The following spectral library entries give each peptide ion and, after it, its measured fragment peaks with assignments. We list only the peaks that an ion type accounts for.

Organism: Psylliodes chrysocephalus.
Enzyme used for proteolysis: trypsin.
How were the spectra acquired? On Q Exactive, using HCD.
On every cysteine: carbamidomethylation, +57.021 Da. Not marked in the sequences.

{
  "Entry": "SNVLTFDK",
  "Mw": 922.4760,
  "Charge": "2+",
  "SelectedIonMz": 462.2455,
  "ions": {"72.081": [36, "V immonium"], "84.081": [10, "K-NH3 immonium"], "86.097": [100, "L/I immonium"], "120.081": [24, "F immonium"], "129.102": [21, "y1-H2O"], "130.086": [9, "y1-NH3"], "147.113": [22, "y1"], "185.056": [9, "b2-NH3"], "202.082": [62, "b2"], "262.140": [18, "y2"], "301.153": [9, "b3"], "409.207": [9, "y3"], "510.256": [27, "y4"], "623.341": [19, "y5"], "722.407": [10, "y6"]}
}
How sure: 0.99

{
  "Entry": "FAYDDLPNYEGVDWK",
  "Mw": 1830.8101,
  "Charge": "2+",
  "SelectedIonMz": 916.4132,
  "ions": {"129.102": [8, "y1-H2O"], "136.076": [49, "Y immonium"], "147.113": [10, "y1"], "159.092": [8, "W immonium"], "191.118": [25, "a2"], "212.104": [9, "internal PN"], "219.113": [28, "b2"], "279.098": [9, "internal YD"], "333.191": [21, "y2"], "344.146": [7, "internal DDL"], "382.174": [6, "b3"], "394.124": [43, "internal YDD"], "448.219": [14, "y3"], "465.162": [8, "internal AYDD"], "497.201": [9, "b4"], "504.210": [7, "internal PNYE"], "554.257": [7, "y9++"], "604.309": [18, "y5"], "612.228": [10, "b5"], "733.349": [10, "y6"], "896.416": [10, "y7"], "1010.460": [8, "y8"], "1107.510": [100, "y9"], "1220.594": [13, "y10"], "1335.626": [8, "y11"], "1450.638": [14, "y12"]}
}
How sure: 0.99

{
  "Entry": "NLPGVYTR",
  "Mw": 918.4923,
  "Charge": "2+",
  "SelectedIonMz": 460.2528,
  "ions": {"70.066": [24, "P immonium"], "72.081": [19, "V immonium"], "74.061": [5, "T immonium"], "86.097": [54, "L/I immonium"], "87.056": [6, "a1"], "136.075": [11, "Y immonium"], "155.082": [9, "internal PG"], "158.092": [32, "y1-NH3"], "175.120": [10, "y1"], "200.139": [100, "a2"], "228.134": [16, "b2"], "346.689": [81, "y6++"], "403.229": [5, "y7++"], "439.230": [7, "y3"], "538.297": [5, "y4"], "595.319": [16, "y5"], "692.372": [58, "y6"]}
}
How sure: 0.99

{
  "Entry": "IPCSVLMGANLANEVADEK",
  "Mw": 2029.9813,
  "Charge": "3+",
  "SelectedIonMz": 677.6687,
  "ions": {"147.113": [16, "y1"], "186.087": [14, "internal AN"], "200.140": [19, "internal NL-CO"], "228.134": [14, "internal NL"], "243.109": [19, "internal GAN"], "244.091": [15, "internal NE"], "258.143": [19, "y2-H2O"], "276.156": [29, "y2"], "391.182": [26, "y3"], "444.192": [19, "internal PCSV"], "462.219": [52, "y4"], "539.263": [13, "b5-H2O"], "557.275": [41, "b5"], "561.288": [38, "y5"], "670.363": [47, "b6"], "690.330": [24, "y6"], "787.345": [14, "y7-NH3"], "801.392": [27, "b7"], "804.373": [91, "y7"], "858.418": [47, "b8"], "875.411": [100, "y8"], "929.455": [31, "b9"], "988.495": [16, "y9"], "1043.501": [61, "b10"]}
}
How sure: 0.95